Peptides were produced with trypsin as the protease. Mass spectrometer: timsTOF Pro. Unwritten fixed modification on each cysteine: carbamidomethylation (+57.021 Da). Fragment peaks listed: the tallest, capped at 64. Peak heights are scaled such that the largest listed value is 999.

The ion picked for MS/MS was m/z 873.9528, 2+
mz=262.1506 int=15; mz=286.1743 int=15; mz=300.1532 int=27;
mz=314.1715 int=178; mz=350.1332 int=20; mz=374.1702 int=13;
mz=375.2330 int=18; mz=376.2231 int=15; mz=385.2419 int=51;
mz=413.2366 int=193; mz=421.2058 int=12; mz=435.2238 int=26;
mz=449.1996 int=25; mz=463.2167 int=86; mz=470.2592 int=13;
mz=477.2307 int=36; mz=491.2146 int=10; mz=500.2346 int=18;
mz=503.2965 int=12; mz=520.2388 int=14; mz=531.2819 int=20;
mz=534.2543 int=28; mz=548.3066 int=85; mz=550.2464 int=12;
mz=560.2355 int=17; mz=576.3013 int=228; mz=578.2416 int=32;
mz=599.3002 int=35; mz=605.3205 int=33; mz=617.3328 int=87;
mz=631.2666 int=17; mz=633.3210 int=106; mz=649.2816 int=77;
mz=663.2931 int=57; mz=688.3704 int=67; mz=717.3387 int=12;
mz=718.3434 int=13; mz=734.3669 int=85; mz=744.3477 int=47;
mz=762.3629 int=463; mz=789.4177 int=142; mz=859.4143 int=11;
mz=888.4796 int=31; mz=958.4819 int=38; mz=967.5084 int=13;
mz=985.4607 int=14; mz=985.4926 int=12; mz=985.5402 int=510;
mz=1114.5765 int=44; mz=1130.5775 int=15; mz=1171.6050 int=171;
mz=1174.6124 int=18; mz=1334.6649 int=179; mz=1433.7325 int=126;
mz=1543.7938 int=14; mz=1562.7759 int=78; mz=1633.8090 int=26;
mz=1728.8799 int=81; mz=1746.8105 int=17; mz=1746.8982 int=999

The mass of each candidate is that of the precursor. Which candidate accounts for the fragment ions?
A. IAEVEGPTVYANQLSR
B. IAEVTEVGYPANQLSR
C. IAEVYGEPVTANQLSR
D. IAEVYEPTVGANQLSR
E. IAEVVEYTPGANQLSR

C fits best. Per candidate, the matched b and y ions number 13 for A, 12 for B, 22 for C, 14 for D and 12 for E.

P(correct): 99%
Assignments: 262.1506: y(2), 286.1743: a(3), 300.1532: internal-AEV, 314.1715: b(3), 350.1332: internal-YGE, 375.2330: y(3), 385.2419: a(4), 413.2366: b(4), 449.1996: internal-EVYG, 463.2167: internal-AEVY, 503.2965: y(4), 548.3066: a(5), 576.3013: b(5), 617.3328: y(5), 633.3210: b(6), 688.3704: y(6), 734.3669: a(7), 744.3477: b(7)-H2O, 762.3629: b(7), 789.4177: y(7), 859.4143: b(8), 888.4796: y(8), 958.4819: b(9), 985.5402: y(9), 1114.5765: y(10), 1130.5775: b(11), 1171.6050: y(11), 1334.6649: y(12), 1433.7325: y(13), 1562.7759: y(14), 1633.8090: y(15), 1746.8982: precursor